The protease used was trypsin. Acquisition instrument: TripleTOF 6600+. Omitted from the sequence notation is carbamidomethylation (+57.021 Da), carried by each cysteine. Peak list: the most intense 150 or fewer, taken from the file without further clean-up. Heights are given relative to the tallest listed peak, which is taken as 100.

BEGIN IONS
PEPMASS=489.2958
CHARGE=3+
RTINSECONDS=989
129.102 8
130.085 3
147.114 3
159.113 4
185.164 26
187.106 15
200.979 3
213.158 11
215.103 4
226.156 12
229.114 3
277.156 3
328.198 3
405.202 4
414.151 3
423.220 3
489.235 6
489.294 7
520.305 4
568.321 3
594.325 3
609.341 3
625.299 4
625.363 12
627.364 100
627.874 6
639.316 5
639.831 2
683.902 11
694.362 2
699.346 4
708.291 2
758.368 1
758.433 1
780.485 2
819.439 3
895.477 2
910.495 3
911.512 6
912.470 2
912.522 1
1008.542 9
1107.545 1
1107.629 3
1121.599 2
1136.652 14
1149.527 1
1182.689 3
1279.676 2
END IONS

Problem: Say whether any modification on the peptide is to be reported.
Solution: None to report.

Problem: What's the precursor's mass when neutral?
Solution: 1464.866 Da, found by subtracting 1.00728 from the m/z and multiplying the difference by 3.

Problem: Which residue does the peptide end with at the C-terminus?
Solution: K, lysine.

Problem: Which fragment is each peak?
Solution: 147.114 (y1) | 1182.689 (y11) | 627.364 (y12²⁺) | 683.902 (y13²⁺) | 213.158 (b2) | 911.512 (b9) | 1008.542 (b10) | 1107.629 (b11) | 129.102 (y1-H2O) | 130.085 (y1-NH3) | 185.164 (a2) | 489.294 (p³⁺) | 187.106 (int. VD-CO) | 215.103 (int. VD) | 912.522 (b9 iso1)

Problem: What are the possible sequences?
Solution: VIAEVDRGAPVLVK
ID confidence: 0.99

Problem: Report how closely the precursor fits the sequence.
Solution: Theoretical m/z 489.2961; mass error -0.6 ppm.

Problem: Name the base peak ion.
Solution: That's y12²⁺ at m/z 627.364, in other words the last 12 residues (AEVDRGAPVLVK), charge 2+.